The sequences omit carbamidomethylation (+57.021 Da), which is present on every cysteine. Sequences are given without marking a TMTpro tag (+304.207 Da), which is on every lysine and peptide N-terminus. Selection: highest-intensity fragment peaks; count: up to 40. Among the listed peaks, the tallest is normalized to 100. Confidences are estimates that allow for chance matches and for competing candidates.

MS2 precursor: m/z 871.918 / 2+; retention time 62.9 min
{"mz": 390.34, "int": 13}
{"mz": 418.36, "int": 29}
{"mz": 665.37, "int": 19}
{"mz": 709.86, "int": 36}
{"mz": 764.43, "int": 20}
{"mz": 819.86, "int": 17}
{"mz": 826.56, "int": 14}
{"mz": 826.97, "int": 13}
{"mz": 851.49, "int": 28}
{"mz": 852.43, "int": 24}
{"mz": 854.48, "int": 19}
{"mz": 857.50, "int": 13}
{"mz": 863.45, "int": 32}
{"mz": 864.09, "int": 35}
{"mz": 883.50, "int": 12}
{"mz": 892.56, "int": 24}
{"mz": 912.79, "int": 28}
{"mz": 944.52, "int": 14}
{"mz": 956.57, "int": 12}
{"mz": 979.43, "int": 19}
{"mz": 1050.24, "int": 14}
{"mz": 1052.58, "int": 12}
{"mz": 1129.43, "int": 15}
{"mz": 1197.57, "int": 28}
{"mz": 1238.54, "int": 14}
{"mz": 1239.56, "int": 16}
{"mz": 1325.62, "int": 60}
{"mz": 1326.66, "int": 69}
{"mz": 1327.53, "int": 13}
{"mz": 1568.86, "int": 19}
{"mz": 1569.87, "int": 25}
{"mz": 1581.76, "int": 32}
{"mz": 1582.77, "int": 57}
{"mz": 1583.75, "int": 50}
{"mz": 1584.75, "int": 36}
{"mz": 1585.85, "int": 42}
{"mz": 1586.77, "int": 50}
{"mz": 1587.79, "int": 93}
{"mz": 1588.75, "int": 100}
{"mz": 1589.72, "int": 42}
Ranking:
#1 LSCVQCNSWER (prob. 99%)
Formula: C66[13C]7H116N20[15N]2O23S2 | Calculated monoisotopic mass: 1741.8201 Da | Explained intensity: 21% | Cleavages seen: 7 of 10 | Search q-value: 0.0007 | Source protein: LY6/PLAUR domain containing 8 (LYPD8, F7HLJ9) | Residues: 21-31 | Order not shown by the fragments: N7-E10
Fragment assignments: y6 at 851.49, y7 at 979.43, y9 at 1238.54, y10 at 1325.62, b1 at 418.36, b3 at 665.37, b4 at 764.43, b5 at 892.56, b6 at 1052.58, b10 at 1568.86, a1 at 390.34

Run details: The sample analysed here came from Macaca mulatta. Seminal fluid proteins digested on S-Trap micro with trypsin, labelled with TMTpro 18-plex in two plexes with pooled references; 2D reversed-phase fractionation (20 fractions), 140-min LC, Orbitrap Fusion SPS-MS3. Recorded for this sample: run type: fraction series; material: seminal fluid; mixed conditions: pre-THC, moderate THC, heavy THC and post-discontinuation samples plus pooled reference. Protease for the digest: trypsin. The instrument used was Orbitrap Fusion. Fragments were measured at unit resolution, so match them within 0.5 m/z.